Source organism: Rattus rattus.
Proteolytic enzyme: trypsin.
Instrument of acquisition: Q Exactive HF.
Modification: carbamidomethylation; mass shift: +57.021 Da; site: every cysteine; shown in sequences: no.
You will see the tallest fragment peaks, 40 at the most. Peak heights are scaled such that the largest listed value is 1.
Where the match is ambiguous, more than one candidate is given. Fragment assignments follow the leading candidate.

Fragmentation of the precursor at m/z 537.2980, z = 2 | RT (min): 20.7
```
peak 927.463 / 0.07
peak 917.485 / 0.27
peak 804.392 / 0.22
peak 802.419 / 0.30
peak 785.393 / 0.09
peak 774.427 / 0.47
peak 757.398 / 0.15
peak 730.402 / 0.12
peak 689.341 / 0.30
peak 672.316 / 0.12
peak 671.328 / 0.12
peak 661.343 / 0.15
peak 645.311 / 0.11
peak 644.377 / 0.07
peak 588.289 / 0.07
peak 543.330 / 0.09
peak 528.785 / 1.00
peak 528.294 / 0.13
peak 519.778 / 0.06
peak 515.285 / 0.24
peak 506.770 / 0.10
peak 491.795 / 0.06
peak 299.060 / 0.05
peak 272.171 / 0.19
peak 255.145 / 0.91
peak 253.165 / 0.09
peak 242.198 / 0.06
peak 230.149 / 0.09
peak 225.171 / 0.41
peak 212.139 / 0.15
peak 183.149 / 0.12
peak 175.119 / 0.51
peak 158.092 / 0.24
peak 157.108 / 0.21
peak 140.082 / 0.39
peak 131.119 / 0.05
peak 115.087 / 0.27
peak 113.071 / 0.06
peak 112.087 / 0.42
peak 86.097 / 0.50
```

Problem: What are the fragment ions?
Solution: 175.119 is y1, 272.171 is y2, 543.330 is y5, 644.377 is y6, 804.392 is y7, 917.485 is y8, 588.289 is b5, 689.341 is b6, 802.419 is b7, 157.108 is y1-H2O, 158.092 is y1-NH3, 255.145 is y2-NH3, 253.165 is b2-NH3, 671.328 is b6-H2O, 672.316 is b6-NH3, 785.393 is b7-NH3, 242.198 is a2, 661.343 is a6, 774.427 is a7, 528.294 is parent-H2O 2+, 528.785 is parent-NH3 2+, 86.097 is imm. L/I, 112.087 is imm. R-NH3

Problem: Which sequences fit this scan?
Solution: RLCTGTLPR, probability 99%